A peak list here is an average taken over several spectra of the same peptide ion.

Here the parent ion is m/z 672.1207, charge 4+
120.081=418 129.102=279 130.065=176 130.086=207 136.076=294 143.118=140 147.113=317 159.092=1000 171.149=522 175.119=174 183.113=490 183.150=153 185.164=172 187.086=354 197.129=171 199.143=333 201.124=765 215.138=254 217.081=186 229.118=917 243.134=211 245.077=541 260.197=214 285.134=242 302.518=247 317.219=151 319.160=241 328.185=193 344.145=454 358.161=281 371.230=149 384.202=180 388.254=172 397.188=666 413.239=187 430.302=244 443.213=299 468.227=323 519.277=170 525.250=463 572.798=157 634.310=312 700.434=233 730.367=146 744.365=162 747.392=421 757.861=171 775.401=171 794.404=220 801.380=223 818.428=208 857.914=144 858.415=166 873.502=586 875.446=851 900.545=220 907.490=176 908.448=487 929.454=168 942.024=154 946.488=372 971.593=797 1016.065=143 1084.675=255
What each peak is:
120.081 imm(F)
129.102 y1-H2O
130.086 y1-NH3
147.113 y1
201.124 a2
229.118 b2
260.197 y2
328.185 internal EVV
344.145 internal DEV
358.161 b3
371.230 y3-NH3
388.254 y3
443.213 internal DEVV
519.277 b9++
700.434 y6
873.502 y16++
900.545 y8
942.024 y17++
971.593 y9
1016.065 y18++
1084.675 y10
Match: IDEVVVF[Deamidated]HPLGEQHIASIAQIQLK
Confidence: almost certain, 99%
Monoisotopic mass: 2684.4538 Da; Cleavages seen: 13 of 23; Source protein: Chaperone protein ClpB (clpB, P63284); Residues the ladder does not order: I1-D2, L10-H14, S17-I18, A19-I21

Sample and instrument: Sampled organism(s): Escherichia coli. Fragmentation technique: HCD.